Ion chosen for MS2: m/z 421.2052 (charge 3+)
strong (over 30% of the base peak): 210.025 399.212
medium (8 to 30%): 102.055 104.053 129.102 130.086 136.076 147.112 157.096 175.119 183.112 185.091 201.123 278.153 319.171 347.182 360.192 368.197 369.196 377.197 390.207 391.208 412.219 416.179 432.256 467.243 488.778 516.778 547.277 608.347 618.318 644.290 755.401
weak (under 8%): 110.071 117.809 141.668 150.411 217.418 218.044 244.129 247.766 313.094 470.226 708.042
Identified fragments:
175.119  y1 +R
319.171  y3 +SG
432.256  y4 +L
547.277  y5 +D
618.318  y6 +A
416.179  b4
644.290  b6 +VE
102.055  imm E
Proposed peptide: KGDDVEADLSGR, probability 0.99
Chemical formula: C50H84N16O22
Calculated monoisotopic mass: 1260.5946 Da
Bonds covered: 6 of 11
Order taken from the database: K1-D4, V5-E6, S10-G11

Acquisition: Species listed for the study: Leishmania tarentolae and Trypanosoma cruzi cruzi. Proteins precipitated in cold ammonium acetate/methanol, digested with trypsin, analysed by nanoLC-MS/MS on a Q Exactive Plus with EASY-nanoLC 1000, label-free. Peptides were generated by digestion with trypsin.